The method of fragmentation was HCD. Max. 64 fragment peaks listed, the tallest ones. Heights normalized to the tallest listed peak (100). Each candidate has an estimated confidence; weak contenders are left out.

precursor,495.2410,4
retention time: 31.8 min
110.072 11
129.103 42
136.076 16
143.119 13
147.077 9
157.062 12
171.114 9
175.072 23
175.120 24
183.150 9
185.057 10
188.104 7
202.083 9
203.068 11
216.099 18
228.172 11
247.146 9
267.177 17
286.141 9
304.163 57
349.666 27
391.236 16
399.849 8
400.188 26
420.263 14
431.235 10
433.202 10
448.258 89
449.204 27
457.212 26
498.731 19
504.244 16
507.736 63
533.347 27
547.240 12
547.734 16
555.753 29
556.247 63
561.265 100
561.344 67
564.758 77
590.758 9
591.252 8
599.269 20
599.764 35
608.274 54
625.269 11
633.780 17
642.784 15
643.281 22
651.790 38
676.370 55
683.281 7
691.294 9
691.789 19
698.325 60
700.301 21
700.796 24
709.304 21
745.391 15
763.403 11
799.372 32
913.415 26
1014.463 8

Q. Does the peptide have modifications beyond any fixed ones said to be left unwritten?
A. No, nothing to report.

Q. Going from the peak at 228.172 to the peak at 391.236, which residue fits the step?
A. The match is tyrosine (Y): gap 163.064, residue mass 163.063.

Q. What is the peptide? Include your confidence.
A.
1) KVYGIDSSNTNTHGAEER 99%

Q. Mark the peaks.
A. Imm-H 110.072, Imm-Y 136.076, internal GI-CO 143.119, internal SS-CO 147.077, internal SS-H2O 157.062, internal GI 171.114, internal SS 175.072, y1 175.120, internal DS-H2O 185.057, internal NT-CO 188.104, internal SN 202.083, internal DS 203.068, internal NT 216.099, b2 228.172, internal GID 286.141, y2 304.163, y6^2+ 349.666, b3 391.236, y7^2+ 400.188, a4 420.263, b4-NH3 431.235, y3 433.202, b4 448.258, internal YGID 449.204, y8^2+ 457.212, y9-H2O^2+ 498.731, y4 504.244, y9^2+ 507.736, a5 533.347, y10-H2O^2+ 555.753, y10-NH3^2+ 556.247, y5 561.265, b5 561.344, y10^2+ 564.758, y11-H2O^2+ 599.269, y11-NH3^2+ 599.764, y11^2+ 608.274, y12-H2O^2+ 642.784, y12-NH3^2+ 643.281, y12^2+ 651.790, b6 676.370, y6 698.325, y13-H2O^2+ 700.301, y13-NH3^2+ 700.796, y13^2+ 709.304, b7-H2O 745.391, b7 763.403, y7 799.372, y8 913.415, y9 1014.463